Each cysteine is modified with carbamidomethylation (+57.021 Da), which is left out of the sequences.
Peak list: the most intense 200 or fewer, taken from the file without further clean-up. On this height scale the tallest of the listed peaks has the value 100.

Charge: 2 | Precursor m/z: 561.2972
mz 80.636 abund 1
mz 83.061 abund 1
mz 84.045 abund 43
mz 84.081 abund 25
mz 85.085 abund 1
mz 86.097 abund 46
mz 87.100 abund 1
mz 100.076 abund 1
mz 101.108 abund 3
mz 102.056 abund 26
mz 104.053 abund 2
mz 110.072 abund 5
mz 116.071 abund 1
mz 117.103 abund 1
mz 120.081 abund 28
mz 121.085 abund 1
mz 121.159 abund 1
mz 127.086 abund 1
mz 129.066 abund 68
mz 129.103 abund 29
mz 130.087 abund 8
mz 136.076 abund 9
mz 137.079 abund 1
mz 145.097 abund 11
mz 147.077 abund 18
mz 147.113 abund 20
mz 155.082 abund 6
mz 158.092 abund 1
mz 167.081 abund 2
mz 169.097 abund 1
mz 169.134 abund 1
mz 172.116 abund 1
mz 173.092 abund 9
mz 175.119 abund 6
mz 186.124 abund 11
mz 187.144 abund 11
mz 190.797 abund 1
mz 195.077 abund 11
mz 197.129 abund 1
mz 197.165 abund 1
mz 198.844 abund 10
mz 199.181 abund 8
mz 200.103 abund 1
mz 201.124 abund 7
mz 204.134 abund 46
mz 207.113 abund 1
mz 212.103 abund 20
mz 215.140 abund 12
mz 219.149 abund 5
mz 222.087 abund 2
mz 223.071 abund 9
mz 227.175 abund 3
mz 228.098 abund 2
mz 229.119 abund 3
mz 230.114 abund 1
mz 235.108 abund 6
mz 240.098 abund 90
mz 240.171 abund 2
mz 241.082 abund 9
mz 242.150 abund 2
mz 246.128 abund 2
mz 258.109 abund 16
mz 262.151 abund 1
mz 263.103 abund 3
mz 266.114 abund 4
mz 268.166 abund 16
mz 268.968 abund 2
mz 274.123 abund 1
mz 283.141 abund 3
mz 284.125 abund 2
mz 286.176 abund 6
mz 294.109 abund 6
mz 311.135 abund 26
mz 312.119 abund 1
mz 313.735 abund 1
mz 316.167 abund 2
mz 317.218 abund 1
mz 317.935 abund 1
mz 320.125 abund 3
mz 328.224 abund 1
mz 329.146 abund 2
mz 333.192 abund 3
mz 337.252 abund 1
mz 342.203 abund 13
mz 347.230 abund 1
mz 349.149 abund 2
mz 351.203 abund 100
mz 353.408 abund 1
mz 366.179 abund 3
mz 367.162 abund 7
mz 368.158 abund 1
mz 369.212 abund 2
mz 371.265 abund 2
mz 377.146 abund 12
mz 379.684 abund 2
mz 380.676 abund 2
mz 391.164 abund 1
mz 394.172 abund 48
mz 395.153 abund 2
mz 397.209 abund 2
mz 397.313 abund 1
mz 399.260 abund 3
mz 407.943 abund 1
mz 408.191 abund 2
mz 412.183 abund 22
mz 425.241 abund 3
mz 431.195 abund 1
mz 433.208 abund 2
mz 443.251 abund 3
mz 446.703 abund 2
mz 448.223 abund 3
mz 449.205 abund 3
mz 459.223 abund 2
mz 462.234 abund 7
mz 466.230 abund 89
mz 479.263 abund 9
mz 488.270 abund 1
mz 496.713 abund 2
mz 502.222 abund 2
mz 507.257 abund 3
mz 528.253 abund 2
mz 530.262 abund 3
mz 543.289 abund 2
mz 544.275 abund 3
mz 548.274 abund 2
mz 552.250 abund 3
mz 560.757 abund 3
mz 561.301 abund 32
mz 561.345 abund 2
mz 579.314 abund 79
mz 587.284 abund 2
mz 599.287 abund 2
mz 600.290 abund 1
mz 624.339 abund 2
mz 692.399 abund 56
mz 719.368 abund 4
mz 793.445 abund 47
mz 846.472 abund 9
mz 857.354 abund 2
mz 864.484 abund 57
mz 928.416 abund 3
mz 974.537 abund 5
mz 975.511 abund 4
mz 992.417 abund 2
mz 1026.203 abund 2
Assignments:
147.113 → y(1) +K
204.134 → y(2) +G
351.203 → y(3) +F
466.230 → y(4) +D
579.314 → y(5) +I
692.399 → y(6) +L
793.445 → y(7) +T
864.484 → y(8) +A
258.109 → b(2) +EQ
329.146 → b(3) +A
129.103 → y(1)-H2O
130.087 → y(1)-NH3
186.124 → y(2)-H2O
333.192 → y(3)-H2O
448.223 → y(4)-H2O
449.205 → y(4)-NH3
846.472 → y(8)-H2O
974.537 → y(9)-H2O
975.511 → y(9)-NH3
240.098 → b(2)-H2O
241.082 → b(2)-NH3
311.135 → b(3)-H2O
312.119 → b(3)-NH3
412.183 → b(4)-H2O
102.056 → a(1)
230.114 → a(2)
145.097 → int. AT-CO
155.082 → int. AT-H2O
173.092 → int. AT
187.144 → int. TL-CO
197.129 → int. TL-H2O
199.181 → int. LI-CO
200.103 → int. QA
201.124 → int. ID-CO
215.140 → int. TL
227.175 → int. LI
229.119 → int. ID
235.108 → int. DF-CO
263.103 → int. DF
268.166 → int. ATL-H2O
286.176 → int. ATL
320.125 → int. DFG
328.224 → int. TLI
342.203 → int. LID
399.260 → int. ATLI
433.208 → int. IDFG
443.251 → int. TLID
84.045 → immonium E-H2O
84.081 → immonium K-NH3
86.097 → immonium L/I
101.108 → immonium K
120.081 → immonium F
85.085 → immonium K-NH3 13C
87.100 → immonium L/I 13C
121.085 → immonium F 13C
Matches:
1. EQATLIDFGK [99%]
Formula: C50H80N12O17 | Calculated mass: 1120.5764 Da | Mass error: +3.0 ppm | Explained intensity: 72% | Cleavages seen: 8 of 9 | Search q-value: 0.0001 | Precursor neutral mass: 1120.580 Da | Order taken from the database: E1-Q2

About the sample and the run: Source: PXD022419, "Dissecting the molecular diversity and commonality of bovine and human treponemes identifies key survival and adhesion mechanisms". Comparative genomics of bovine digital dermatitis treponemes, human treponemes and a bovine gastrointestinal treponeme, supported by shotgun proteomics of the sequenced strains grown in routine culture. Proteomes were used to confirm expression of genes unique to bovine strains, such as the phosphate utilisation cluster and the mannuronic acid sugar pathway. Sample details: organism: Treponema phagedenis; material: cell pellet. Digested with trypsin. Mass spectrometer: Q Exactive.